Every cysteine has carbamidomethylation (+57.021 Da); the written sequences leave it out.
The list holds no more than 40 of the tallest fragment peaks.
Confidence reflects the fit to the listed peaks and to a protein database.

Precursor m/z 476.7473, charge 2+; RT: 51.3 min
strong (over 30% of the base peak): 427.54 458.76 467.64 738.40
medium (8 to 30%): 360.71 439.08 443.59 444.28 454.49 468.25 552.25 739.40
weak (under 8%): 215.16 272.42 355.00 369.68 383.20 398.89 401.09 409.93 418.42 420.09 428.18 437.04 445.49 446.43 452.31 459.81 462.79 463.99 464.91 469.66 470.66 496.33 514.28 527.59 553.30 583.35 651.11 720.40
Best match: LTSVLS[Phospho]PR
Reliability: 99%
Not ruled out: -
PTMs: phosphorylation on S6
Elemental formula: C38H70N11O15P
Error: +1.0 ppm
Share of listed intensity explained: 50%
Backbone bonds with an ion: 3 of 7
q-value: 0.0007
Protein: Rho guanine nucleotide exchange factor 17 (Arhgef17, Q80U35)
Organism: Mus musculus
Measured neutral mass: 951.480 Da
Stretches of unproven order: L1-T2, S3-V4, S6-R8
Peak labels: {"y6": 738.40, "prec-18^2+": 467.64, "prec-98^2+": 427.54, "y4": 552.25, "y6-18^2+": 360.71, "y6 iso1": 739.40, "y3": 439.08, "b2": 215.16, "b4-18": 383.20, "y6^2+": 369.68, "b5": 514.28, "b6-98": 583.35, "b5-18": 496.33, "y6-18": 720.40}

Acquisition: Sample source (organism): Mus musculus. Recorded for this sample: material: heart; extract: phosphopeptide enrichment (Fe-IMAC); method: LTQ Orbitrap Velos, CID ion trap MS/MS. The digestion used trypsin. Fragmentation method: CID. Fragments were measured at unit resolution, so match them within 0.5 m/z.